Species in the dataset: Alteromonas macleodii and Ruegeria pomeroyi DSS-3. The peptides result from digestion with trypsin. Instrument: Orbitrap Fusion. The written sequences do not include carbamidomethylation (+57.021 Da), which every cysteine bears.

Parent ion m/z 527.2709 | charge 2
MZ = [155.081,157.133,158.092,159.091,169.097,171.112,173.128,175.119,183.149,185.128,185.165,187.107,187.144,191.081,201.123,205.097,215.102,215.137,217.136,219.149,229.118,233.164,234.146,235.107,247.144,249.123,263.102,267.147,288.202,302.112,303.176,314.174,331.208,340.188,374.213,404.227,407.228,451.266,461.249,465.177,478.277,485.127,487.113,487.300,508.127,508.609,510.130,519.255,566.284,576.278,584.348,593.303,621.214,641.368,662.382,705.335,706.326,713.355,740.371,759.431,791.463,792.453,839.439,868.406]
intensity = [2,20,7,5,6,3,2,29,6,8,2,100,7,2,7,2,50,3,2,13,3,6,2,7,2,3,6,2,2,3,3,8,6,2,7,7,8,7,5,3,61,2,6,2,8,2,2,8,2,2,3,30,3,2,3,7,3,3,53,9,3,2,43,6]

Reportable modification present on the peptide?
The answer is no.

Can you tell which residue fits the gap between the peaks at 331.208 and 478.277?
The gap is 147.069, which matches phenylalanine (F), residue mass 147.068.

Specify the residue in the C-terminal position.
R, that is, arginine.

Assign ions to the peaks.
m/z 175.119: y1
m/z 331.208: y3
m/z 478.277: y4
m/z 593.303: y5
m/z 740.371: y6
m/z 839.439: y7
m/z 215.102: b2
m/z 158.092: y1-17
m/z 576.278: y5-17
m/z 187.107: a2
m/z 205.097: int FG
m/z 219.149: int VF-28
m/z 235.107: int FD-28
m/z 247.144: int VF
m/z 263.102: int FD

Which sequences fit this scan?
  DVVFDFGVR (0.99)